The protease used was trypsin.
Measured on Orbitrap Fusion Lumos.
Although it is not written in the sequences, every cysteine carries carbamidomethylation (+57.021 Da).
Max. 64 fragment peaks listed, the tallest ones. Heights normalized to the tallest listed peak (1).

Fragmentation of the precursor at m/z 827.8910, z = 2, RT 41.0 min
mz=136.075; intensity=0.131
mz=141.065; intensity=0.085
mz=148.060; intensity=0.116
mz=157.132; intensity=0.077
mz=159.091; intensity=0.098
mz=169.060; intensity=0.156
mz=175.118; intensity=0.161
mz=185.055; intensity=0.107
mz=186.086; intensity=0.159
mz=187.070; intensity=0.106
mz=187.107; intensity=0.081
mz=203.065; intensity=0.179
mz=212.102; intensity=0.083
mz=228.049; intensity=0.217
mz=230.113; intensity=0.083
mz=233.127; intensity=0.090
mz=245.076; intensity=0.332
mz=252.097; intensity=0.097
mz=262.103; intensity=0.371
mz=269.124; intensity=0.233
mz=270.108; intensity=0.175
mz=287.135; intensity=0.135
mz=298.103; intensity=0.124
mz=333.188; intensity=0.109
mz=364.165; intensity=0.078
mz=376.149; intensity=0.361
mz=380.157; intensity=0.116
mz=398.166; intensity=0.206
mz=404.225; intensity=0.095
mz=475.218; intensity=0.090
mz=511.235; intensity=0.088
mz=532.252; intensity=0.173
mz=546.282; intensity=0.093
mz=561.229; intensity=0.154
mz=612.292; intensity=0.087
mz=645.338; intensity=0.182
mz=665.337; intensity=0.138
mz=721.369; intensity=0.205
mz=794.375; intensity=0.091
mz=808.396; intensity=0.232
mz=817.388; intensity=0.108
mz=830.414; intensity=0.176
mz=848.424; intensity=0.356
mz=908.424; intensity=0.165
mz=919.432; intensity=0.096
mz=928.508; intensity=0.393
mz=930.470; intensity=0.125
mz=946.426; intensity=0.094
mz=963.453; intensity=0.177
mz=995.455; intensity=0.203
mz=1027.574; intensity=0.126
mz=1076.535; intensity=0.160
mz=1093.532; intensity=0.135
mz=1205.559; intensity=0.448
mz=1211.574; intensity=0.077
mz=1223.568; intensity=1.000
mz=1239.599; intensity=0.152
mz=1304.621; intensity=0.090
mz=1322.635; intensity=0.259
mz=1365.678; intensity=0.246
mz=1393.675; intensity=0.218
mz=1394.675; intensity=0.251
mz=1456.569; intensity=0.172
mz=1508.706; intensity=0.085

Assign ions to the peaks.
y1 +E	148.060
y2 +N	262.103
y8	963.453
y9 +L	1076.535
y10 +Y	1239.599
b2 +EG	187.070
b7	848.424
b10 +PYD	1223.568
b10++	612.292
b11 +V	1322.635
b12 +A	1393.675
y2-NH3	245.076
y8-NH3	946.426
y13-NH3	1508.706
b2-H2O	169.060
b3-H2O	270.108
b4-H2O	398.166
b5-H2O	561.229
b7-H2O	830.414
b10-H2O	1205.559
b11-H2O	1304.621
a12	1365.678
AN internal	186.086
TQ-H2O internal	212.102
TQ internal	230.113
GTQ-H2O internal	269.124
GTQ internal	287.135
PYD internal	376.149
PYDV internal	475.218
RPYD internal	532.252
imm Y	136.075
b12 isotope	1394.675

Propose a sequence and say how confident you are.
EGTQYLRPYDVANE [secure, 99%]

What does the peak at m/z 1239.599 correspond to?
m/z 1239.599 is due to y10, that is, the last 10 residues (YLRPYDVANE), charge 1+.

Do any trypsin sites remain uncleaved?
It has none.